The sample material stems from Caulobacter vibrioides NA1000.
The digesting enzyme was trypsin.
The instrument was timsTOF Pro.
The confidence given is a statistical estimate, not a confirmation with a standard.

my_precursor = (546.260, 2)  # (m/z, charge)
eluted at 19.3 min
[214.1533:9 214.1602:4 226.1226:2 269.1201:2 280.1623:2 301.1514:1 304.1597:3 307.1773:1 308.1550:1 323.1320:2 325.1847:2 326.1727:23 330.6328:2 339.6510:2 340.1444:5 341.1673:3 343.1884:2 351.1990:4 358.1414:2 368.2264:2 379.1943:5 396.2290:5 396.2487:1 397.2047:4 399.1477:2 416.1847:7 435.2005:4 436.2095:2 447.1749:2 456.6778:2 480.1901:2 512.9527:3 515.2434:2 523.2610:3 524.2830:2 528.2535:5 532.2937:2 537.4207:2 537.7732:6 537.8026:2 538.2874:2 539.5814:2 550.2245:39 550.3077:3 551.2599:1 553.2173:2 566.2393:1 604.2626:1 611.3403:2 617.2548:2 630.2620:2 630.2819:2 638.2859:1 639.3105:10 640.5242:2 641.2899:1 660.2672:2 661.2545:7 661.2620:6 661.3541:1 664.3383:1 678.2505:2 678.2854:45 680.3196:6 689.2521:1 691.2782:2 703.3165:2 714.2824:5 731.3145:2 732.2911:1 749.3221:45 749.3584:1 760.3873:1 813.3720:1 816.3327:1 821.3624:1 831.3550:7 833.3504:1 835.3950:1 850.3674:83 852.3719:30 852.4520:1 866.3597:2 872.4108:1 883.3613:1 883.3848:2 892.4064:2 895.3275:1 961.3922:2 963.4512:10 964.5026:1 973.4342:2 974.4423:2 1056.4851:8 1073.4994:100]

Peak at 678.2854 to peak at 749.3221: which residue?
Measured gap 71.0367 versus residue mass 71.0371: a match to alanine (A).

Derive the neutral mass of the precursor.
In daltons, 1090.505, from (m/z − 1.00728) × 2.

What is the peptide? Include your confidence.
{"QITAQDMER": 0.99}

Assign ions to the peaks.
214.15 -> a_2, 301.15 -> internal TAQ, 304.16 -> y_2, 325.18 -> b_3-H2O, 326.17 -> b_3-NH3, 397.20 -> b_4-NH3, 435.20 -> y_3, 524.28 -> b_5-H2O, 550.22 -> y_4, 639.31 -> b_6-H2O, 661.26 -> y_5-NH3, 678.29 -> y_5, 731.31 -> y_6-H2O, 732.29 -> y_6-NH3, 749.32 -> y_6, 850.37 -> y_7, 963.45 -> y_8

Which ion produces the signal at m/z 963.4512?
The m/z 963.4512 peak is y_8, meaning the last 8 residues (ITAQDMER), charge 1+.

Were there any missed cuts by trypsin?
None were missed.